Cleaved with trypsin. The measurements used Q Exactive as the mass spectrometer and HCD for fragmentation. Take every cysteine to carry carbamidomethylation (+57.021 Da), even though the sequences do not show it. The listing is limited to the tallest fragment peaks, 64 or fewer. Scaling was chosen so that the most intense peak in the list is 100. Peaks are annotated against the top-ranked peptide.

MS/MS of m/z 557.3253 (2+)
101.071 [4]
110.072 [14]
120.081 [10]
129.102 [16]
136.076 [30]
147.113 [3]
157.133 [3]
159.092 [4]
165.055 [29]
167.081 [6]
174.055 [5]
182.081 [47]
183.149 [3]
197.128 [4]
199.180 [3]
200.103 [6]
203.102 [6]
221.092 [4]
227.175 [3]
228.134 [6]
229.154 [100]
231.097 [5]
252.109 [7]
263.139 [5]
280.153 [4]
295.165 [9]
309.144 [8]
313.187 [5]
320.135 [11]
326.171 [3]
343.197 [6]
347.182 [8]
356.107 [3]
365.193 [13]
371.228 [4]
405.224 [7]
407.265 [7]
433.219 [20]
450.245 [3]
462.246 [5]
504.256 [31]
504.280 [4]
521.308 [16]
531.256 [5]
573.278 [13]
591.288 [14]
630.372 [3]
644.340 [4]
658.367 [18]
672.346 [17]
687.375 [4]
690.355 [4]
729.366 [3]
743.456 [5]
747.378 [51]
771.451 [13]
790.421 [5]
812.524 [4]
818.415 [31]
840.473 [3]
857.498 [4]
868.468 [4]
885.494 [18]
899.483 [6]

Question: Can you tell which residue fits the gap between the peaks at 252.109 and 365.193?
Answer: The match is leucine or isoleucine (L/I): gap 113.084, residue mass 113.084.

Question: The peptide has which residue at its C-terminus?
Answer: L/I (leucine or isoleucine).

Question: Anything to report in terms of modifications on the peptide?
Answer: No reportable modification.

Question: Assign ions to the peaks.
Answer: 229.154 y2 +PL | 343.197 y3 +N | 252.109 b2 +HN | 365.193 b3 +L | 462.246 b4 +P | 280.153 b5^2+ +P | 658.367 b6 +V | 771.451 b7 +L | 885.494 b8 +N | 326.171 y3-NH3 | 347.182 b3-H2O | 868.468 b8-NH3 | 630.372 a6 | 743.456 a7 | 857.498 a8 | 407.265 int. LPPV | 521.308 int. PPVLN | 110.072 immonium H

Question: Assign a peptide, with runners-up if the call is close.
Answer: HNLPPVLNPL 99%